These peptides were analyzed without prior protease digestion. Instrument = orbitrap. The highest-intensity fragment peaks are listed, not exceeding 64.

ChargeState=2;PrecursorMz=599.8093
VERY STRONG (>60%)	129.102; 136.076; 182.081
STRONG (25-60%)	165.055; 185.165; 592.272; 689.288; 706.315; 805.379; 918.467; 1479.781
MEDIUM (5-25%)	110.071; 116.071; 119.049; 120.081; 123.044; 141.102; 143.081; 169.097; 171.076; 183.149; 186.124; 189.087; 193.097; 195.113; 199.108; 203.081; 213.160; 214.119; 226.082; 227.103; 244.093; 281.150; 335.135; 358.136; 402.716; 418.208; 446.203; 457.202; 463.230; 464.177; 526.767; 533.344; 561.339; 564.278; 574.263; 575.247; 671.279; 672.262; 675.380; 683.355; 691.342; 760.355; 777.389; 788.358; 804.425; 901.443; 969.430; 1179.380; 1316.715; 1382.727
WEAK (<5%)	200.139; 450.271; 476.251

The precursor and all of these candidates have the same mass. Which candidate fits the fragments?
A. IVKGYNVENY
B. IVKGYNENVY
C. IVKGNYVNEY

Candidate B, IVKGYNENVY. How many b and y ions does each candidate match? 4 for A, 8 for B and 3 for C.

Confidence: near certain
Peak annotations: 136.076 = immonium Y | 182.081 = y1 | 185.165 = a2 | 213.160 = b2 | 281.150 = y2 | 335.135 = internal GYN | 358.136 = internal NEN | 402.716 = b7(2+) | 457.202 = internal NENV | 463.230 = internal KGYN | 464.177 = internal GYNE | 533.344 = a5 | 561.339 = b5 | 675.380 = b6 | 804.425 = b7 | 901.443 = b8-17 | 918.467 = b8 | 969.430 = y8-17